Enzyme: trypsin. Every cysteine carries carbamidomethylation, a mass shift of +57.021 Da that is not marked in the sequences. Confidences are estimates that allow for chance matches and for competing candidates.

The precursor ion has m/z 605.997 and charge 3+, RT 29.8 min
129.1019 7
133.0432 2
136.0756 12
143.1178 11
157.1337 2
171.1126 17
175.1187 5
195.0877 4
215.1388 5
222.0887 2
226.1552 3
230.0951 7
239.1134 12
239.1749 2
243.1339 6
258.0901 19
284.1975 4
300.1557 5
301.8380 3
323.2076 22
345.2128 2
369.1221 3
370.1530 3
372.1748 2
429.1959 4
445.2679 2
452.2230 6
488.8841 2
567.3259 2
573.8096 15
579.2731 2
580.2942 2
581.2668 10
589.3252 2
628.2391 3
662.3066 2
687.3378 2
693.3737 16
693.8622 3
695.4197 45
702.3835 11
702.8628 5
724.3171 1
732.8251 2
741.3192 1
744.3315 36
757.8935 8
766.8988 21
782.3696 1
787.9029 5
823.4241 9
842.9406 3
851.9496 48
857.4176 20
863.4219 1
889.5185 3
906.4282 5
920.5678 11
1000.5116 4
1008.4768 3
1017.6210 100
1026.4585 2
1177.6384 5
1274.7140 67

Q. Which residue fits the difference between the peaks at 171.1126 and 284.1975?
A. The distance between the peaks is 113.0849, which fits the residue mass of leucine or isoleucine (L/I), 113.0841.

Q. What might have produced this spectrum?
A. IGLEEPCPPKPPRPTK
Confidence in the match: 99%

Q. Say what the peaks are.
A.
129.10: y(1)-18
133.04: imm(C(cam))
143.12: a(2)
171.11: b(2)
215.14: int LE-28
226.16: int PK
230.10: int PC-28
243.13: int LE
258.09: int PC
284.20: b(3)
300.16: int GLE
323.21: int PPK
345.21: y(3)
372.17: int LEE
429.20: int GLEE
580.29: int PCPPK
589.33: y(10)^2
693.37: y(12)-18^2
693.86: y(12)-17^2
695.42: y(6)
702.38: y(12)^2
757.89: y(13)-18^2
766.90: y(13)^2
842.94: y(15)-18^2
851.95: y(15)^2
920.57: y(8)
1017.62: y(9)
1274.71: y(11)
Another precursor seems to contribute: THMEELKEHTNNVLYENYR/4 at m/z 605.79, with y(1) 175.12, b(2) 239.11, b(3) 370.15, y(3) 452.22, y(4) 581.27, b(5) 628.24, b(6) 741.32, y(5) 744.33, y(6) 857.42